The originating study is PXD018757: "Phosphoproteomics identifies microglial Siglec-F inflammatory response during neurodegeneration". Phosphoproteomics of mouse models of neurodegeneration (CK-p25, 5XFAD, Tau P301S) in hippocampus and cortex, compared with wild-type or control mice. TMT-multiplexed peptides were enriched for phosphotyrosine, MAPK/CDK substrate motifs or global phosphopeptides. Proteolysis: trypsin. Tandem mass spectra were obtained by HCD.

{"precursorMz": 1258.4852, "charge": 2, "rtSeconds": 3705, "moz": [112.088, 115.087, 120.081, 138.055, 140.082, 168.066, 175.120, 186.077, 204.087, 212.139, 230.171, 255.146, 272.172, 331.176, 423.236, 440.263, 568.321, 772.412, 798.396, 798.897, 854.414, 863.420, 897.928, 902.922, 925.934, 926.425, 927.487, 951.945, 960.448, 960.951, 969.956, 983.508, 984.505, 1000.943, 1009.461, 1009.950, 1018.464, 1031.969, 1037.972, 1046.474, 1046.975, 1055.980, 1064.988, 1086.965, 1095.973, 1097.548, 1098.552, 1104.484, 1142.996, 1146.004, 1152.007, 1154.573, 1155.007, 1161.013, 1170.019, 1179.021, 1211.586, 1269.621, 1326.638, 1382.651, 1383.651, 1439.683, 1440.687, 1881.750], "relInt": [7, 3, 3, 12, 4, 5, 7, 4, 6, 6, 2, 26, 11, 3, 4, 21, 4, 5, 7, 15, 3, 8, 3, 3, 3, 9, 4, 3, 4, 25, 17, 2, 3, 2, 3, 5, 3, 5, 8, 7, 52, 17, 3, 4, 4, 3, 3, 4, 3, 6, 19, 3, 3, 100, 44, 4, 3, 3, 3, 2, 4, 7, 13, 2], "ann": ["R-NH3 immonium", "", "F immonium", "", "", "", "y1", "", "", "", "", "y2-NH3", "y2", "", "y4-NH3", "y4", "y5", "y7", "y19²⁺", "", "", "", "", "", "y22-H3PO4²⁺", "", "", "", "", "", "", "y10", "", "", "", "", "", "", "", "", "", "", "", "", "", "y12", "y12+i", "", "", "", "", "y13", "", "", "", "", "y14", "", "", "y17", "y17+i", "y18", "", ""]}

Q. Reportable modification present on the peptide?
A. Yes. Modification(s): acetylation on the N-terminus, phosphorylation on S5 and phosphorylation on S7.

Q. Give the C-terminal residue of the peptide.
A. R, that is, arginine.

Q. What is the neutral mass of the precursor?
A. Computed: 2514.956 Da. Method: (m/z − 1.00728) × 2.

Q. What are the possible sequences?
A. (+42.01)-ADGDS(+79.97)GS(+79.97)ERGGGGGGGGGPGGFQPAPR - 99%

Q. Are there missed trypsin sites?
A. Total missed: 1 (after R9).